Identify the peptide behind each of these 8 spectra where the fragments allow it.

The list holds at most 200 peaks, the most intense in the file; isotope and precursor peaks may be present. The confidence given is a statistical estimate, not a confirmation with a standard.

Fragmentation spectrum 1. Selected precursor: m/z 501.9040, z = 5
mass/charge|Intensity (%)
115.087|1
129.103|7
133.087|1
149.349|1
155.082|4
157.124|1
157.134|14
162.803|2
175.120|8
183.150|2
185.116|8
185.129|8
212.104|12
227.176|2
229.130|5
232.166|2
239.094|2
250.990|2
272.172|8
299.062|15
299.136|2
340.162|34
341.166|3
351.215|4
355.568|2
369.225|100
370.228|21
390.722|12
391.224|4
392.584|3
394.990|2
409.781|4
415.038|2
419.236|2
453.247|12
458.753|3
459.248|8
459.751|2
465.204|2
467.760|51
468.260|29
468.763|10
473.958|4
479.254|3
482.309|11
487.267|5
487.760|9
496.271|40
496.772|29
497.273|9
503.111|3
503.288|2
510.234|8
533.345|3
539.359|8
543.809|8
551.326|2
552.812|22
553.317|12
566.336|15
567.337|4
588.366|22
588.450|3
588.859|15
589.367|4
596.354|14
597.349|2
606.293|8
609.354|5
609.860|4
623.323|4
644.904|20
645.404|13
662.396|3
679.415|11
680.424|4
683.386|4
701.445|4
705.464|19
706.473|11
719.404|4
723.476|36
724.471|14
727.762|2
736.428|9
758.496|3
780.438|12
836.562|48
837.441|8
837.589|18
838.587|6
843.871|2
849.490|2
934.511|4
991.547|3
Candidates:
1. ALLKPLSIPNQLLLGPGPSNLPPR [firm, 99%]
Elemental formula: C116H197N31O30
Organism: Homo sapiens
Peak labels: int(GP) 155.08, a2 157.13, y1 175.12, y3++ 185.12, b2 185.13, int(PN) 212.10, int(LL) 227.18, y2 272.17, int(PSN) 299.14, int(PNQ) 340.16, int(PNQ) iso1 341.17, y3-H2O 351.22, y3 369.23, y3 iso1 370.23, y7++ 390.72, y7++ iso1 391.22, b8-H2O++ 409.78, y8++ 419.24, int(IPNQ) 453.25, y9-H2O++ 458.75, y9-NH3++ 459.25, y9-NH3++ iso1 459.75, y9++ 467.76, y9++ iso1 468.26, y9++ iso2 468.76, y4 482.31, y10-H2O++ 487.27, y10-NH3++ 487.76, y10++ 496.27, y10++ iso1 496.77, y10++ iso2 497.27, y11-H2O++ 543.81, y11++ 552.81, y11++ iso1 553.32, b11++ 588.37, y5 596.35, y12++ 609.35, y12++ iso1 609.86, b12++ 644.90, b12++ iso1 645.40, int(PNQLLL) 679.42, int(PNQLLL) iso1 680.42, y6 683.39, b13++ 701.45, b7-H2O 705.46, b7-H2O iso1 706.47, b7 723.48, y7 780.44, b8 836.56, y9 934.51, y10 991.55

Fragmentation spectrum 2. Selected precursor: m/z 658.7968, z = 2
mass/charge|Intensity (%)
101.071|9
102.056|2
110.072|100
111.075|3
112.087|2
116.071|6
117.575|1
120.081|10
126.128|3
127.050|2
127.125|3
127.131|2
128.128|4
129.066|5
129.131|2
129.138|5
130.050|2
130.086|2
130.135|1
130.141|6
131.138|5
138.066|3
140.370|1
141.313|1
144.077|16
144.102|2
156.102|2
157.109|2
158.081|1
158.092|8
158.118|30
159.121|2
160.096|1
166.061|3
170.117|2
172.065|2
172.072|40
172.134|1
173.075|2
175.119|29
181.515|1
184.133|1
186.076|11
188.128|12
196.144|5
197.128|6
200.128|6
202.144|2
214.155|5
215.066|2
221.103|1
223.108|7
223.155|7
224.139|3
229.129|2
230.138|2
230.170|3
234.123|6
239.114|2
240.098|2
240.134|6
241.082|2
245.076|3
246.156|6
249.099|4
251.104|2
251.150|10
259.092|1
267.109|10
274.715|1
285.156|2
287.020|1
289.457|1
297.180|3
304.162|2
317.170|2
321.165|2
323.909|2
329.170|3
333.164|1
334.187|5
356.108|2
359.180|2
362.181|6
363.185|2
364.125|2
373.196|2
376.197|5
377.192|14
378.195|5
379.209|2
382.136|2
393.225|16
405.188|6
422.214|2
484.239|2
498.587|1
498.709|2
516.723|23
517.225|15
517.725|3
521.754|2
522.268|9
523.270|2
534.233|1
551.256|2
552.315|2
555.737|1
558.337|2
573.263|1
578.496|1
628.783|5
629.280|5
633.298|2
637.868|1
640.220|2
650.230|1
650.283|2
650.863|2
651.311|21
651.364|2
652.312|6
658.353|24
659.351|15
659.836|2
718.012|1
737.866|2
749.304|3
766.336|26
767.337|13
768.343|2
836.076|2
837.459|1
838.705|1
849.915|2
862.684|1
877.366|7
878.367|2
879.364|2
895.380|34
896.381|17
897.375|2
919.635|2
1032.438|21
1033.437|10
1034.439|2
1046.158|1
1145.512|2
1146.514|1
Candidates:
1. [Carbamyl]-QLHEDEEFAR [firm, 99%]
Elemental formula: C55H81N17O21
Organism: Homo sapiens
Peak labels: imm. Q 101.07, imm. E 102.06, imm. H 110.07, imm. H iso1 111.08, imm. R-NH3 112.09, imm. F 120.08, a1 144.08, y1-H2O 157.11, y1-NH3 158.09, b1 172.07, b1 iso1 173.08, y1 175.12, int(LH-CO) 223.16, y2-NH3 229.13, int(HE-CO) 239.11, int(EE-H2O) 241.08, int(ED) 245.08, y2 246.16, int(HE-H2O) 249.10, int(LH) 251.15, int(EE) 259.09, int(HE) 267.11, b2 285.16, int(HED-H2O) 364.13, y3-NH3 376.20, int(HED) 382.14, y3 393.23, b3-NH3 405.19, b3 422.21, y8++ 516.72, y8++ iso1 517.23, y8++ iso2 517.73, y4 522.27, y4 iso1 523.27, b4-NH3 534.23, b4 551.26, y9++ 573.26, y5-H2O 633.30, parent-NH3++ 650.28, y5 651.31, y5 iso1 652.31, y6-NH3 749.30, y6 766.34, y6 iso1 767.34, y6 iso2 768.34, y7-H2O 877.37, y7-H2O iso1 878.37, y7-H2O iso2 879.36, y7 895.38, y7 iso1 896.38, y8 1032.44, y8 iso1 1033.44, y8 iso2 1034.44, y9 1145.51, y9 iso1 1146.51

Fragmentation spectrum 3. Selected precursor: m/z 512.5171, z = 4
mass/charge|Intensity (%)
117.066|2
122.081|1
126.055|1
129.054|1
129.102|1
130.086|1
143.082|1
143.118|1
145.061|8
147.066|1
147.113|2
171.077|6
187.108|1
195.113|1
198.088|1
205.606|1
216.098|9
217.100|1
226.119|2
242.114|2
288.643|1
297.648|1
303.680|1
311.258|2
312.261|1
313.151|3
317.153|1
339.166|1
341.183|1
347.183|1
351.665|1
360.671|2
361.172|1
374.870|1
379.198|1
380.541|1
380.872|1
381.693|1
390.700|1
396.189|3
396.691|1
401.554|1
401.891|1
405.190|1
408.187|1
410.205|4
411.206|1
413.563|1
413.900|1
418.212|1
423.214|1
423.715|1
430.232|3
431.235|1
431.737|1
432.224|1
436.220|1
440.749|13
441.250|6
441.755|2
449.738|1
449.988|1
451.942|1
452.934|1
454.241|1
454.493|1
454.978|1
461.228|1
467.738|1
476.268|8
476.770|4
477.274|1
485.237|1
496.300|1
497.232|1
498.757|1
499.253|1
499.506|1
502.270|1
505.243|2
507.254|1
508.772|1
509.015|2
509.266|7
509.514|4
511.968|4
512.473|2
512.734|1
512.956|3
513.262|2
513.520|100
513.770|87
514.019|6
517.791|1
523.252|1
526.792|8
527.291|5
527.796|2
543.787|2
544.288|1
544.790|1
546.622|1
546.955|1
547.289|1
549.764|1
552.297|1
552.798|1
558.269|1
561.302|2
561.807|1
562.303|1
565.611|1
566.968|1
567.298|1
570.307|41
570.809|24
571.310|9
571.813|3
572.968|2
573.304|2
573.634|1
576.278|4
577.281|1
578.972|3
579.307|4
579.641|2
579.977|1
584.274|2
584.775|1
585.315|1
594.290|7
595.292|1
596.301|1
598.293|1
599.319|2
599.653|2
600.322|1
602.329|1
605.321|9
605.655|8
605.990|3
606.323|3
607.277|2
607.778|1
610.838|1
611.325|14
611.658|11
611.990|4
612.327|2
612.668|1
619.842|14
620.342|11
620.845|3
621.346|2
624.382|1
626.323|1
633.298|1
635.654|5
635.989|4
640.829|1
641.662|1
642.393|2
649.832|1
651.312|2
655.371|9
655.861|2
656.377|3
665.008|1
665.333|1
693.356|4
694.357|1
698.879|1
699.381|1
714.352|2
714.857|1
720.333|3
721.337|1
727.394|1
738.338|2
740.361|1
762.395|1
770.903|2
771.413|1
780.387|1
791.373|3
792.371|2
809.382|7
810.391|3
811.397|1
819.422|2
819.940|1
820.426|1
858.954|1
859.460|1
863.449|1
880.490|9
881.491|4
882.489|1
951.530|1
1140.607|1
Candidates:
1. SGAPPPSGSAVSTAPQPKPADK [firm, 99%]
Elemental formula: C88H143N25O31
Organism: Homo sapiens
Peak labels: a2 117.07, y1-H2O 129.10, y1-NH3 130.09, b2 145.06, y1 147.11, int(VS) 187.11, int(PP) 195.11, b3-H2O 198.09, b3 216.10, b3 iso1 217.10, int(PQ) 226.12, int(PSG) 242.11, b4 313.15, int(PPSG) 339.17, int(PPPS) 379.20, y11+++ 380.54, y11+++ iso1 380.87, b5 410.21, b5 iso1 411.21, y12+++ 413.56, y12+++ iso1 413.90, y4 430.23, y4 iso1 431.24, int(PPPSG) 436.22, y8++ 440.75, y8++ iso1 441.25, y8++ iso2 441.76, y9++ 476.27, y9++ iso1 476.77, y9++ iso2 477.27, int(PSGSAV) 499.25, b6 507.25, y10-H2O++ 517.79, int(PPPSGS) 523.25, y10++ 526.79, y10++ iso1 527.29, y10++ iso2 527.80, y17+++ 546.62, y17+++ iso1 546.96, y17+++ iso2 547.29, y11-H2O++ 561.30, y11-H2O++ iso1 561.81, y11++ 570.31, y11++ iso1 570.81, y11++ iso2 571.31, y11++ iso3 571.81, b7-H2O 576.28, b7-H2O iso1 577.28, y18+++ 578.97, y18+++ iso1 579.31, y18+++ iso2 579.64, y18+++ iso3 579.98, b7 594.29, b7 iso1 595.29, y12-H2O++ 610.84, y19+++ 611.33, y19+++ iso1 611.66, y19+++ iso2 611.99, y19+++ iso3 612.33, y12++ 619.84, y12++ iso1 620.34, y12++ iso2 620.85, y12++ iso3 621.35, b8-H2O 633.30, b8 651.31, y14++ 698.88, y14++ iso1 699.38, b9-H2O 720.33, b9-H2O iso1 721.34, y15++ 727.39, b9 738.34, y16-NH3++ 762.40, y16++ 770.90, b10-H2O 791.37, b10-H2O iso1 792.37, b10 809.38, b10 iso1 810.39, b10 iso2 811.40, y18-H2O++ 858.95, y18-H2O++ iso1 859.46, y8 880.49, y8 iso1 881.49, y8 iso2 882.49, y9 951.53

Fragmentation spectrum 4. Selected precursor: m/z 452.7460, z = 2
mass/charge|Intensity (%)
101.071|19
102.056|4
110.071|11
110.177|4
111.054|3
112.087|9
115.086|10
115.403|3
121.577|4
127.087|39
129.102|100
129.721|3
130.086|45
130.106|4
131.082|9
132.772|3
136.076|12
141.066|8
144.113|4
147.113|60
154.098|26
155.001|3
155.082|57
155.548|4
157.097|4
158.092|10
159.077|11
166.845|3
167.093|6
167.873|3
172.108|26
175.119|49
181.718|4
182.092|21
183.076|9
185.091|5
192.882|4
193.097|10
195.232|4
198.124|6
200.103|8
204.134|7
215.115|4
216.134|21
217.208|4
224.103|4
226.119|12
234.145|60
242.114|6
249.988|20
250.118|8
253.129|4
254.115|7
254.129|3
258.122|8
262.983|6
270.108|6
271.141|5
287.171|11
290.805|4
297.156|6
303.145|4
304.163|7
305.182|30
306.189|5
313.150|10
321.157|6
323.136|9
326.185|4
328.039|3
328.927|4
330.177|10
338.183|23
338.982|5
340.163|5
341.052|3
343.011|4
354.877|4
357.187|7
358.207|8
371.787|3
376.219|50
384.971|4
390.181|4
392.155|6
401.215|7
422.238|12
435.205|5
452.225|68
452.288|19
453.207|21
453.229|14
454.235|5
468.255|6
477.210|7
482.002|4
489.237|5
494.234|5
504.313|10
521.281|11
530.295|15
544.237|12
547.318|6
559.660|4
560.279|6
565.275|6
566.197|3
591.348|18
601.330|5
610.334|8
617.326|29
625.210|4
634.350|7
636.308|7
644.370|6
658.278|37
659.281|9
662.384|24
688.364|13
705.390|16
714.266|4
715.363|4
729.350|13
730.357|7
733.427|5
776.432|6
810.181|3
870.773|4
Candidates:
1. QAASK[Carbamyl]AASK [firm, 99%]
Elemental formula: C36H65N13O14
Organism: Homo sapiens
Peak labels: a1 101.07, y1-H2O 129.10, y1-NH3 130.09, y1-H2O iso1 130.11, y1 147.11, a2 172.11, b2-H2O 182.09, b2-NH3 183.08, b2 200.10, y2-H2O 216.13, y2 234.15, b3-H2O 253.13, b3-NH3 254.12, b3 271.14, y3-H2O 287.17, y3 305.18, y3 iso1 306.19, int(ASK[Carbamyl]) 330.18, b4-H2O 340.16, y4-H2O 358.21, y4 376.22, int(AASK[Carbamyl]) 401.22, y5-NH3 530.30, y5 547.32, y6-NH3 617.33, y6 634.35, y7-NH3 688.36, y7 705.39, y8 776.43

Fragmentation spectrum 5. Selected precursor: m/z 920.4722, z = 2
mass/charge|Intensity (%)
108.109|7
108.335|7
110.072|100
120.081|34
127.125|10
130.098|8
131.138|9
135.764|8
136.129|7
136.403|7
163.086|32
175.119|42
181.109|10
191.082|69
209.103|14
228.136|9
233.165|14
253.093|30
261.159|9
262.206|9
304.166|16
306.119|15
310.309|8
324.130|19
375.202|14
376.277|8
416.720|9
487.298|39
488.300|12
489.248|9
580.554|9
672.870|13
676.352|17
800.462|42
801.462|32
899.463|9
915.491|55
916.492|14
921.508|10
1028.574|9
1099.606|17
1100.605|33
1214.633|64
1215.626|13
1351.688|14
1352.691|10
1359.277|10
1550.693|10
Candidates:
1. [Carbamyl]-FLNAHDAIDALEAQLR [firm, 98%]
Elemental formula: C80H126N24O26
Organism: Homo sapiens
Peak labels: imm. H 110.07, imm. F 120.08, a1 163.09, y1 175.12, int(AH-CO) 181.11, b1 191.08, int(AH) 209.10, int(LN) 228.14, int(HD) 253.09, b2 304.17, int(AHD) 324.13, y4 487.30, y4 iso1 488.30, b4 489.25, y12++ 676.35, y7 800.46, y7 iso1 801.46, y8 915.49, y8 iso1 916.49, y9 1028.57, y10 1099.61, y11 1214.63, y11 iso1 1215.63, y12 1351.69, y12 iso1 1352.69

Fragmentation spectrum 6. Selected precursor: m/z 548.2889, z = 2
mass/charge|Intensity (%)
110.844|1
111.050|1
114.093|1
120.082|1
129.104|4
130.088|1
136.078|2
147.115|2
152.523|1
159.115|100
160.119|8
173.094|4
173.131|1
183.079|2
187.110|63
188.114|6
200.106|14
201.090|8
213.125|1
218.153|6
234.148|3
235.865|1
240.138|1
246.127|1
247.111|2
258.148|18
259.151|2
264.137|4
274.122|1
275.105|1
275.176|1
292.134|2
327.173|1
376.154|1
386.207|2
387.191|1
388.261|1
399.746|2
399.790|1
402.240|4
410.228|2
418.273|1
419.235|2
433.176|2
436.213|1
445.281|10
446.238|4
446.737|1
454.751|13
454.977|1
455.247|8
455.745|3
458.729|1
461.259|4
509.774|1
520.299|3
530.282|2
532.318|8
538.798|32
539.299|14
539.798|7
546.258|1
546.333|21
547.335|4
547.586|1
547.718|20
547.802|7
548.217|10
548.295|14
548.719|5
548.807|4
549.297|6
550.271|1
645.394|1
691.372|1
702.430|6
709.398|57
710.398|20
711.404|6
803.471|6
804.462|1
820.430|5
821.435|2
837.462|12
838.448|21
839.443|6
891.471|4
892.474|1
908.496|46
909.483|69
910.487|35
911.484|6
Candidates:
1. SVAQ[Deamidated]YTGGIAK [tentative, 50%]
2. SVAQYTGGIAK at M+1 [tentative, 45%]
Organism: Homo sapiens
Peak labels, assuming the first: y1-H2O 129.10, y1-NH3 130.09, imm. Y 136.08, y1 147.12, a2 159.12, a2 iso1 160.12, int(AQ[Deamidated]-CO) 173.09, b2 187.11, b2 iso1 188.11, int(AQ[Deamidated]) 201.09, y2 218.15, b3-H2O 240.14, b3 258.15, b3 iso1 259.15, b4 387.19, y4 388.26, y5 445.28, y9-H2O++ 446.24, y9-H2O++ iso1 446.74, y9++ 455.25, y9++ iso1 455.75, y6 546.33, y6 iso1 547.34, parent++ 548.30, y7 709.40, y7 iso1 710.40, y7 iso2 711.40, y8-H2O 820.43, y8-H2O iso1 821.44, y8 838.45, y9-H2O 891.47, y9-H2O iso1 892.47, y9 909.48, y9 iso1 910.49, y9 iso2 911.48

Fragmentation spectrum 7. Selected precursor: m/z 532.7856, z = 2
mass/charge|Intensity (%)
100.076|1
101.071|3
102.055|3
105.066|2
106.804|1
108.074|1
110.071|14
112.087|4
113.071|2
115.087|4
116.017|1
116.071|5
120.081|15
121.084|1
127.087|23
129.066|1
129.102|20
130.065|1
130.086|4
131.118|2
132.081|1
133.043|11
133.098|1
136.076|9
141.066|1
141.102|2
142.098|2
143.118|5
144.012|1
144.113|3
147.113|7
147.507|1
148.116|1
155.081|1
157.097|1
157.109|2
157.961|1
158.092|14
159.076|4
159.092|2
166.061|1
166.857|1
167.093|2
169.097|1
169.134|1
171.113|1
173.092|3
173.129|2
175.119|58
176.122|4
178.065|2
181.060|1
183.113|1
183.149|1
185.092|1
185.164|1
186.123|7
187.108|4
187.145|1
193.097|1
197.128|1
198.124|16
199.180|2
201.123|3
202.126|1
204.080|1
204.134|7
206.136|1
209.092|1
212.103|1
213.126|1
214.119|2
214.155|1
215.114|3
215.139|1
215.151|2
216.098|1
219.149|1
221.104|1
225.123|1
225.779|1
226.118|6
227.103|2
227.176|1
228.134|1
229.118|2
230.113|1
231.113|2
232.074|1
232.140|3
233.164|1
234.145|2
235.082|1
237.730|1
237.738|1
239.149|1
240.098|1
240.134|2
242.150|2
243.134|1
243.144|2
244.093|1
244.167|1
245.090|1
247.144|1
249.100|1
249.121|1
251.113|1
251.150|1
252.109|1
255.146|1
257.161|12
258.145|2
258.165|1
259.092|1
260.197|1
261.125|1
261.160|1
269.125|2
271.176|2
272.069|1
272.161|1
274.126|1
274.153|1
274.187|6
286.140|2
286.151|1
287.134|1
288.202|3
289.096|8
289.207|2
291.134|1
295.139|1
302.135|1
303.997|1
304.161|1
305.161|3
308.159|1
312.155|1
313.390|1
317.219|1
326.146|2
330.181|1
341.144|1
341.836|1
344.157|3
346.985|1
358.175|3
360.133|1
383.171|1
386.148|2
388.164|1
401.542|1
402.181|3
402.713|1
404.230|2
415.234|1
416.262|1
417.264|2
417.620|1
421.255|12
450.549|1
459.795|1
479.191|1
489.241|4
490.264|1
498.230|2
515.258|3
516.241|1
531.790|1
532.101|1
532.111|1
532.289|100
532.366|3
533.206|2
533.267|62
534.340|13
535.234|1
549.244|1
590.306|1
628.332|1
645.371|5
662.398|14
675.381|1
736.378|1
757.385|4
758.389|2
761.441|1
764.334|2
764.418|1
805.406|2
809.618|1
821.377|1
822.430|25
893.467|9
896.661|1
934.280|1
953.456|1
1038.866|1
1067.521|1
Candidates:
1. [Carbamyl]-KAC[Carbamidomethyl]QIFVR [firm, 99%]
Elemental formula: C46H77N15O12S
Organism: Homo sapiens
Peak labels: imm. Q 101.07, imm. R-NH3 112.09, imm. F 120.08, imm. F iso1 121.08, imm. C(cam) 133.04, a1 144.11, y1-H2O 157.11, y1-NH3 158.09, y1 175.12, y1 iso1 176.12, int(AC[Carbamidomethyl]-CO) 204.08, int(QI-CO) 214.16, a2 215.15, int(FV-CO) 219.15, b2-NH3 226.12, int(AC[Carbamidomethyl]) 232.07, int(IF-CO) 233.16, int(QI) 242.15, b2 243.14, int(FV) 247.14, y2-NH3 257.16, y2-NH3 iso1 258.17, int(IF) 261.16, y2 274.19, int(C[Carbamidomethyl]Q) 289.10, int(AC[Carbamidomethyl]Q) 360.13, b3-NH3 386.15, int(C[Carbamidomethyl]QI) 402.18, y3-NH3 404.23, y3 421.26, y5-NH3 645.37, y5 662.40, y6-NH3 805.41, y6 822.43, y7 893.47

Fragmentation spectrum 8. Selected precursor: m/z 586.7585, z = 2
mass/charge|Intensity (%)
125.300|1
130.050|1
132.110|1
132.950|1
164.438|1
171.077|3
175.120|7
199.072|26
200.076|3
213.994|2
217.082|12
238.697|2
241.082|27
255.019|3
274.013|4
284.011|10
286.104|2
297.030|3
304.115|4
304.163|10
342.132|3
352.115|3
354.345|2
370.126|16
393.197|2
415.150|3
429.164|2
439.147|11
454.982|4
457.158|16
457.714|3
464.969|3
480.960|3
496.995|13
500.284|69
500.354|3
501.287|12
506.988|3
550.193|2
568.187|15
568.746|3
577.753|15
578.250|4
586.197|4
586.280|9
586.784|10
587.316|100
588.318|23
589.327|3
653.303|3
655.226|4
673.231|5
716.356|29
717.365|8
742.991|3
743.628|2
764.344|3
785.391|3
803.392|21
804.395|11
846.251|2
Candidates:
1. [Gln->pyro-Glu]-QEESESPVER [firm, 99%]
Elemental formula: C47H73N13O22
Organism: Homo sapiens
Peak labels: y1 175.12, int(ES-H2O) 199.07, int(ES-H2O) iso1 200.08, int(ES) 217.08, b2 241.08, int(SES-H2O) 286.10, int(SES) 304.12, y2 304.16, a3 342.13, b3-H2O 352.12, b3 370.13, y7-H2O++ 393.20, a4 429.16, b4-H2O 439.15, b4 457.16, y8-H2O++ 457.71, y4 500.28, y4 iso1 501.29, b5-H2O 568.19, parent-H2O++ 577.75, parent-H2O++ iso1 578.25, b6-H2O 655.23, b6 673.23, y6 716.36, y6 iso1 717.37, y7 803.39, y7 iso1 804.40

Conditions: The biological source of the sample is Homo sapiens. Digest: trypsin. Method used for fragmentation: HCD.